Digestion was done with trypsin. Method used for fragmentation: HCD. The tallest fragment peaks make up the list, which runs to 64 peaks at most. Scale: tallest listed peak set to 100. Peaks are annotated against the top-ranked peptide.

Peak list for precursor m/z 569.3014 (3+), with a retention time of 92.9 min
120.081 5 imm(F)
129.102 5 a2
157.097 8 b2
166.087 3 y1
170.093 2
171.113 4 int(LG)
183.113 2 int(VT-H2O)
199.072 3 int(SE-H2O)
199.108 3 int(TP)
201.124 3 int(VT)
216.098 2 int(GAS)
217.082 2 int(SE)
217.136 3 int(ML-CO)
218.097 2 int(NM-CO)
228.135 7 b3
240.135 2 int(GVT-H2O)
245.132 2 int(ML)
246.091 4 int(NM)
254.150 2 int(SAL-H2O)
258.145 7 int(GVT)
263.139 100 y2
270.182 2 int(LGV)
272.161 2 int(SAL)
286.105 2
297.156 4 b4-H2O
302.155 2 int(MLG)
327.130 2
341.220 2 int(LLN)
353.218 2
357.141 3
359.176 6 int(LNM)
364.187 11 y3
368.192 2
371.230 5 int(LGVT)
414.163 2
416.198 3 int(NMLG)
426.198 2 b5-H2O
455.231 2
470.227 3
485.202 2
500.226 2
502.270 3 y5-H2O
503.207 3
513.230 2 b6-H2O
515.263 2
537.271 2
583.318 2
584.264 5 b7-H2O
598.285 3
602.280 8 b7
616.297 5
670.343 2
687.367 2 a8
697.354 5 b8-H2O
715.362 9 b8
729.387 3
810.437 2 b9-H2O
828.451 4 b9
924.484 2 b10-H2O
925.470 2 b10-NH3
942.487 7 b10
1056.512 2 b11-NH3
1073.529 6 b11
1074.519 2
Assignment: VGASESALLNMLGVTPF
Reliability: firm, 99%
PTMs: none
Formula: C76H124N18O24S
Theoretical neutral mass: 1704.8757 Da
Mass error: +3.9 ppm
Matched intensity: 85%
Cleavages seen: 10 of 16
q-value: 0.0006
Precursor neutral mass: 1704.882 Da
Cleavage: one end was not made by the enzyme